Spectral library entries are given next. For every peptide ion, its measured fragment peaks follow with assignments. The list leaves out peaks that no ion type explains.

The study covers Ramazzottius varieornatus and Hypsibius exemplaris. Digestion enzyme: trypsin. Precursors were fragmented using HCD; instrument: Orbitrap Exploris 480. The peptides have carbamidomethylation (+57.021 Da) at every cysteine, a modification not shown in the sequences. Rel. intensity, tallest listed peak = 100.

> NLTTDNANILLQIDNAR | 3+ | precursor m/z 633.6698
175.119 6 y1
199.181 10 int IL-CO
200.140 62 a2
227.174 6 int IL
228.136 24 b2
242.150 9 int LQ
329.183 6 b3
349.683 11 y6-H2O^2
360.200 29 y3
475.226 36 y4
545.257 5 b5
588.310 49 y5
642.271 6 b6-NH3
698.354 10 y6-H2O
699.341 16 y6-NH3
713.315 13 b7-NH3
716.370 91 y6
730.335 22 b7
826.377 13 b8-H2O
827.362 13 b8-NH3
829.453 100 y7
844.381 25 b8
925.514 7 y8-NH3
939.462 7 b9-H2O
940.444 13 b9-NH3
942.539 52 y8
957.460 28 b9
1055.629 8 y9
1070.550 6 b10
1169.666 10 y10
Confidence: high, 99%